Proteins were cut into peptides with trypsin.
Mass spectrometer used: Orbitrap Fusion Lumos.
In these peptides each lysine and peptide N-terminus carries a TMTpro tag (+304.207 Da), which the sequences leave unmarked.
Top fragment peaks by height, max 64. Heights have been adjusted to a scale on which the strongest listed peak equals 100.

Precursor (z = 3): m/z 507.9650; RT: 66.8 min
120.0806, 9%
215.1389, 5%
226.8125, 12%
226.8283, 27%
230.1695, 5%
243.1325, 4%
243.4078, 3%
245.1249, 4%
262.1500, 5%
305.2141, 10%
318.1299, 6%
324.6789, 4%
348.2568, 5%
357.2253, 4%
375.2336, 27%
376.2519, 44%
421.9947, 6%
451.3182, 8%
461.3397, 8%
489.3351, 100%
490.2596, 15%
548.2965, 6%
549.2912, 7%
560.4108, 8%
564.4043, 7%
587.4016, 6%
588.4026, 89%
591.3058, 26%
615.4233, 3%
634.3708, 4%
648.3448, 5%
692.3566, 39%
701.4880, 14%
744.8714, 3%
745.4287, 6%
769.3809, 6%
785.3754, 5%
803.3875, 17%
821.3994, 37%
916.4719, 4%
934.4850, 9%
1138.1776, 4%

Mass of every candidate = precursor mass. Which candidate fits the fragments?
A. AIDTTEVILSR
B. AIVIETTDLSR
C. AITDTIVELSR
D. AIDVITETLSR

It's B: AIVIETTDLSR.

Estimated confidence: 99%
Labelled peaks: 215.1389 (IE-CO internal), 243.1325 (IE internal), 245.1249 (y2-NH3), 262.1500 (y2), 305.2141 (tag ion), 318.1299 (TTD internal), 348.2568 (a1), 357.2253 (y3-H2O), 375.2336 (y3), 376.2519 (b1), 461.3397 (a2), 489.3351 (b2), 490.2596 (y4), 560.4108 (a3), 588.4026 (b3), 591.3058 (y5), 692.3566 (y6), 701.4880 (b4), 803.3875 (y7-H2O), 821.3994 (y7), 916.4719 (y8-H2O), 934.4850 (y8)